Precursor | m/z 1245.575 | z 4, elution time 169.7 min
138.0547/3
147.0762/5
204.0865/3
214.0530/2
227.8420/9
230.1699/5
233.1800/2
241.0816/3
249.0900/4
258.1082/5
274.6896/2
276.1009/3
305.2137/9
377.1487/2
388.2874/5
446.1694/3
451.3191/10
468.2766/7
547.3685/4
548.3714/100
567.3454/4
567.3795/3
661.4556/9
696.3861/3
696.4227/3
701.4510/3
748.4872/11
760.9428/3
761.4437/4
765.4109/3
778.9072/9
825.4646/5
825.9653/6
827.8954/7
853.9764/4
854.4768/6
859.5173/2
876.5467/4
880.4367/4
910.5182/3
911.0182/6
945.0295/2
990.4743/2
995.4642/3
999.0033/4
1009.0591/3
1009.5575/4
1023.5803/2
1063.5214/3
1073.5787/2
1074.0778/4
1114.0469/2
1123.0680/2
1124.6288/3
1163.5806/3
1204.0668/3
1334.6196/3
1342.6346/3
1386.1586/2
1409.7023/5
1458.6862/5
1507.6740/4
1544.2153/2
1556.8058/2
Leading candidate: [TMTpro]-YVES[Phospho]DDEK[TMTpro]PLDDETVNEDASNENSENDITM[Oxidation]QSLPK[TMTpro] (prob. 0.99)
Modified residues: a TMTpro tag on the N-terminus, phosphorylation on S4, a TMTpro tag on K8, oxidation on M30 and a TMTpro tag on K35; Chemical formula: C186[13C]21H328N45[15N]6O85PS; Calculated monoisotopic mass: 4978.2896 Da; Bonds covered: 12 of 34; Protein match: Transcriptional regulator ATRX (ATRX, P46100); Organism: Homo sapiens; Precursor neutral mass: 4978.271 Da; Order not fixed by the main ion series: S4-K8, P9-D11, D12-I28
Fragment matches: y_2 = 548.37 | y_4 = 748.49 | y_1 = 451.32 | y_3 = 661.46 | b_8-H3PO4(2+) = 778.91 | cleaved tag = 305.21 | b_1 = 468.28 | b_8(2+) = 827.90 | b_2 = 567.35 | internal TM[Oxidation] = 249.09 | b_12-H3PO4(2+) = 999.00 | y_5 = 876.55 | b_5-H3PO4 = 880.44 | y_7 = 1124.63 | b_6-H3PO4 = 995.46 | b_13-H3PO4(2+) = 1063.52 | b_18-H3PO4(2+) = 1342.63 | b_3 = 696.39 | internal M[Oxidation]Q = 276.10 | b_4-H3PO4 = 765.41 | b_15-H3PO4(2+) = 1163.58 | y_6 = 1023.58 | y_5-NH3 = 859.52 | b_8-H3PO4 = 1556.81 | internal TM[Oxidation]Q = 377.15 | b_14-H3PO4(2+) = 1114.05 | y_2(2+) = 274.69 | b_11(2+) = 990.47

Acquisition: The sample was prepared from Homo sapiens. The sample: method: TMTpro 18-plex, Orbitrap HCD MS2. The enzyme used for digestion was trypsin. MS/MS fragmentation: HCD.